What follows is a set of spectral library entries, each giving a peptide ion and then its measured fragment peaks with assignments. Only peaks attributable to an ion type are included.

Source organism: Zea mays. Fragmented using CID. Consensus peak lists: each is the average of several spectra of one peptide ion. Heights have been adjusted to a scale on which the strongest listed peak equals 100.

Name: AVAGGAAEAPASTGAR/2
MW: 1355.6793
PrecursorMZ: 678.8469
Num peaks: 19
399.225 12 a6
427.225 17 b6
491.249 4 y5
498.262 13 b7
558.265 5 y13^2
593.785 25 y14^2
609.293 3 b8-H2O
627.302 19 b8
659.336 100 y7
669.835 3 precursor-H2O^2
670.335 4 a9
698.336 16 b9
730.374 56 y8
859.417 53 y9
930.451 52 y10
1001.489 17 y11
1058.508 14 y12
1115.534 21 y13
1186.562 10 y14
Reliability: 0.99